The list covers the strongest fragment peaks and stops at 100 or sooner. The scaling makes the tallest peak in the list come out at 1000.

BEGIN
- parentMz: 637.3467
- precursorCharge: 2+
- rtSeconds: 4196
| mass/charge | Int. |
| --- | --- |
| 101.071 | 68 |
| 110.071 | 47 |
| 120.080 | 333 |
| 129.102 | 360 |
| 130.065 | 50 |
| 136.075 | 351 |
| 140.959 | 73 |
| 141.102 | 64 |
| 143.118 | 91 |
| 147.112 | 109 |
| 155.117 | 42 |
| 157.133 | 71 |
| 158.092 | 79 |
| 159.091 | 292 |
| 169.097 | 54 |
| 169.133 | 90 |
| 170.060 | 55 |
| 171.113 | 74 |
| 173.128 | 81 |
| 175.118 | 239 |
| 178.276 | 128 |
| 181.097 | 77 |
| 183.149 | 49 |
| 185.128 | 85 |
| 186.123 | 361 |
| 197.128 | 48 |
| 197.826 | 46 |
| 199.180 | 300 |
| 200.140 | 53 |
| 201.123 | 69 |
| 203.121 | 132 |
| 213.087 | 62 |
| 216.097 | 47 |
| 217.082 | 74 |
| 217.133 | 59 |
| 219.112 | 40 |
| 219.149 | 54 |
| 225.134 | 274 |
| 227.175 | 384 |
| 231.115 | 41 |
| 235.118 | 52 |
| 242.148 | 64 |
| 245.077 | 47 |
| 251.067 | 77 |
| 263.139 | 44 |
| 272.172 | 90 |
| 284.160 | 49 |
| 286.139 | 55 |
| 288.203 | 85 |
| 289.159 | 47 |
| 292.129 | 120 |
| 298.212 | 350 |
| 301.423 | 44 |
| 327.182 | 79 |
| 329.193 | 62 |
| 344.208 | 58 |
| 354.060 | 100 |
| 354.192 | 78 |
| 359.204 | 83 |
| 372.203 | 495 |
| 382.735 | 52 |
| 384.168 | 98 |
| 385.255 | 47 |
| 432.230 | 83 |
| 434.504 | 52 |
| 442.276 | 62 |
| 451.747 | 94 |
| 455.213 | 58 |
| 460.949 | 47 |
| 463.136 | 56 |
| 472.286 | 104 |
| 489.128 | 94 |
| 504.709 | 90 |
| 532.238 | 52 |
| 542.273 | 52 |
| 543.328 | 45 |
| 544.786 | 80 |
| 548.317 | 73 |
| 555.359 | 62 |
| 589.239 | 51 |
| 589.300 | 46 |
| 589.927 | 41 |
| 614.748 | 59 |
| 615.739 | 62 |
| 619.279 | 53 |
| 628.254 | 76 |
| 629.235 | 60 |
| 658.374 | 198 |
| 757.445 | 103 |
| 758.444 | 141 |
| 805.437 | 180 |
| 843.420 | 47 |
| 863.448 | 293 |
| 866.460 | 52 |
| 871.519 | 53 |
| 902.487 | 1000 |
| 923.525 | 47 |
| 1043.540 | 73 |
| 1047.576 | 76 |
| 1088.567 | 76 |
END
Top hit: GKWPFWISPR
Probability: 50%
Could also be: GKWPFWLSPR (confidence 50%)
I/L variants: identical fragment masses.
Observed mass: 1272.679 Da
Assignments (top candidate): imm F = 120.08, y1-NH3 = 158.09, imm W = 159.09, b2-NH3 = 169.10, y1 = 175.12, b2 = 186.12, y2 = 272.17, a3 = 344.21, b3-H2O = 354.19, y3 = 359.20, b3 = 372.20, y7++ = 451.75, y4 = 472.29, y8++ = 544.79, y6 = 805.44, y7 = 902.49, y8 = 1088.57

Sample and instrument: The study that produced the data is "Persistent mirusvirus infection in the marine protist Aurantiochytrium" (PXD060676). Sample details: organism: Aurantiochytrium limacinum; strain: ATCC MYA-1381. The proteins underwent trypsin digestion. Data were collected with HCD fragmentation on Orbitrap Fusion Lumos.